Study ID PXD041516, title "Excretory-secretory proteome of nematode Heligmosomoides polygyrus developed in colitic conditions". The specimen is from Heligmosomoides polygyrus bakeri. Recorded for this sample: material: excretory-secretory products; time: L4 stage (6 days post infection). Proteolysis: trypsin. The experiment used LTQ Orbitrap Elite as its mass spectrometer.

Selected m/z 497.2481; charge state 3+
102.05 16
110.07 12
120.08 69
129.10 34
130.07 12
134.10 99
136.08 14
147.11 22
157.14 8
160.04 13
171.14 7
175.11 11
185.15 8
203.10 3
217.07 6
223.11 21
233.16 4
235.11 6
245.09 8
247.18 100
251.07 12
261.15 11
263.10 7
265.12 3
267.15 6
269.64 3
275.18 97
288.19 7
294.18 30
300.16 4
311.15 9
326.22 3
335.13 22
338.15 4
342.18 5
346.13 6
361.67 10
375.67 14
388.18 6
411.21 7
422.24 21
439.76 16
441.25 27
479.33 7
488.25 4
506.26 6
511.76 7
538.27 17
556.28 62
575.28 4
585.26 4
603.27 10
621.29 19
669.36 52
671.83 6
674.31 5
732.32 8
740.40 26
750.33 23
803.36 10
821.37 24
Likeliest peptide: FKTEDEALN[+0.9840]FFK
Reliability: 0.90
Modified residues: deamidation on N9; Molecular formula: C70H100N14O22; Precursor mass error: +5.9 ppm; Explained intensity: 40%; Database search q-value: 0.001; Neutral mass: 1488.722 Da; Stretches of unproven order: K2-E4
Peak annotations:
- 120.08: imm. F
- 556.28: y4
- 669.36: y5
- 294.18: y2
- 441.25: y3
- 740.40: y6
- 821.37: b7
- 750.33: b6
- 147.11: y1
- 621.29: b5
- 102.05: imm. E
- 375.67: b6++
- 803.36: b7-H2O
- 311.15: b5++
- 732.32: b6-H2O
- 506.26: b4
- 346.13: int TED
- 671.83: y11++
- 488.25: b4-H2O
- 300.16: int ALN[+0.9840]